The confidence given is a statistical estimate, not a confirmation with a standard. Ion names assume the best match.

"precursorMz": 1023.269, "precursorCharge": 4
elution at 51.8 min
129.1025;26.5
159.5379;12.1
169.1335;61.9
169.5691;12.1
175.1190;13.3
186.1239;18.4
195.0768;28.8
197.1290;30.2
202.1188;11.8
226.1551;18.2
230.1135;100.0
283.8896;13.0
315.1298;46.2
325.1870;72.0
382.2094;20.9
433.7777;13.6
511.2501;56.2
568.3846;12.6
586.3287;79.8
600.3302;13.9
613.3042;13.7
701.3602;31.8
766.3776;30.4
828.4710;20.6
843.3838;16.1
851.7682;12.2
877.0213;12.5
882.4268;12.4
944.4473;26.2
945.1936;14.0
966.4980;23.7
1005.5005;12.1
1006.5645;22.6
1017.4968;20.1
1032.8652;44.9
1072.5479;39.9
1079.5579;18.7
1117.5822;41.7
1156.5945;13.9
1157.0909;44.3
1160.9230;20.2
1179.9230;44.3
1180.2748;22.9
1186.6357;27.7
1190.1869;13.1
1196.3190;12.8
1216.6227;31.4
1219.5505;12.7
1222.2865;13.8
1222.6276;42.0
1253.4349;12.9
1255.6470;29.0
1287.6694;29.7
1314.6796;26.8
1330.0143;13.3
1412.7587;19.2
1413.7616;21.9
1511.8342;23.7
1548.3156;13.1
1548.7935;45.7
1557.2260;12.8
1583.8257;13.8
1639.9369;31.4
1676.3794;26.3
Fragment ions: {"b2": 230.1135, "y6": 586.3287, "internal QPV": 325.1870, "internal QGE": 315.1298, "y35 3+ isotope": 1222.6276, "y32 3+": 1117.5822, "y10": 1072.5479, "y7": 701.3602, "y15": 1639.9369, "y37 3+": 1287.6694, "y25 2+": 1314.6796, "y9": 944.4473, "y14": 1511.8342, "y13 isotope": 1413.7616, "internal PVQG": 382.2094, "y13": 1412.7587, "y22 2+": 1156.5945, "y30 2+": 1583.8257, "y35 3+": 1222.2865, "y1": 175.1190, "y29 2+": 1548.3156, "y16 2+": 877.0213, "a2": 202.1188}
Leading candidate: TQPVQGEPSAPKLEGQMGEDGNSIKVNLIKQDDGGSPIR (90%)
Modified residues: none
Elemental formula: C172H285N51O62S
Calculated monoisotopic mass: 4089.0437 Da
Intensity explained: 44%
Protein: Neural cell adhesion molecule 1 (NCAM1, P13591)
Protein's organism: Homo sapiens
Observed mass: 4089.047 Da
Order not fixed by the main ion series: T1-Q2, P3-V4, Q5-E7, P8-S9, P11-E14, G15-M17, G18-S23, N27-I29, Q31-D32, G34-I38

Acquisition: Biological source: Homo sapiens. Recorded for this sample: clinical group: histologically normal; time: fetal; material: ovary; extract: basic reversed-phase peptide fractionation; method: basic reversed-phase fractionation, LTQ Orbitrap Elite; fraction: 07. The protease used was trypsin. Fragmentation mode: HCD.